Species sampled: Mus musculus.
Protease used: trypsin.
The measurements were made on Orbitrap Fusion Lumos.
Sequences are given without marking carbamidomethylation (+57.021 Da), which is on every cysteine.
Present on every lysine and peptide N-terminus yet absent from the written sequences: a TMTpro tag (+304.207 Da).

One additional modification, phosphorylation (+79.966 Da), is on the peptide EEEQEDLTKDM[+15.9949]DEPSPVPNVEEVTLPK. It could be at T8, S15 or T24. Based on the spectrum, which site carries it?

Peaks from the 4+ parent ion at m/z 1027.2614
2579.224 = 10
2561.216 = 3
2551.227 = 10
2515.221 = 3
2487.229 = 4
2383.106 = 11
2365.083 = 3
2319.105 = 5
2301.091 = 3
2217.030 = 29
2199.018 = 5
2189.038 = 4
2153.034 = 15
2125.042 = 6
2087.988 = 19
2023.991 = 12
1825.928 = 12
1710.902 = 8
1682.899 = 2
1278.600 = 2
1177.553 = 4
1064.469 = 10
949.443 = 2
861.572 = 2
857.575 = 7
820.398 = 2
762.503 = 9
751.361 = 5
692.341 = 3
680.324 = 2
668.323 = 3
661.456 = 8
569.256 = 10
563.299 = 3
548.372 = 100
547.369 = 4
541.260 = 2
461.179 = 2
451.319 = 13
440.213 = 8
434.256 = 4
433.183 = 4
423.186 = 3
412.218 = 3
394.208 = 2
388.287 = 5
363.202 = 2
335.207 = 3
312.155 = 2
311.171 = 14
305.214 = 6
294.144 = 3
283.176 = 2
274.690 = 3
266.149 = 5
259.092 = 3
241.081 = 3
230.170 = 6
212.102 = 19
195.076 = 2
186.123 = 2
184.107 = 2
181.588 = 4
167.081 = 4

Evidence: b10 at 1825.928, b12 at 2087.988 and b13 at 2217.030. Fits S15. Does not fit T8. S15, not T24, is consistent with y4 at 762.503 and y5 at 861.572. Site assignment: S15 (EEEQEDLTKDM[+15.9949]DEPS[+79.9663]PVPNVEEVTLPK).

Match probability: 99%
Explained peaks:
- y1, 451.319
- y2, 548.372
- y2(2+), 274.690
- y3, 661.456
- y4, 762.503
- y5, 861.572
- b1, 434.256
- b2, 563.299
- b3, 692.341
- b4, 820.398
- b5, 949.443
- b6, 1064.469
- b7, 1177.553
- b8, 1278.600
- b9, 1710.902
- b10, 1825.928
- b12, 2087.988
- b13, 2217.030
- b12-64, 2023.991
- b13-64, 2153.034
- b13-18, 2199.018
- b15-98, 2383.106
- b17-98, 2579.224
- a9, 1682.899
- a13, 2189.038
- int. PN-28, 184.107
- int. PN, 212.102
- int. EE-18, 241.081
- int. EE, 259.092
- int. VPN, 311.171
- int. PNVE, 440.213
- int. PS[+79.9663]PV, 461.179
- int. PNVEE, 569.256
- int. PNVEEV, 668.323
- cleaved tag, 305.214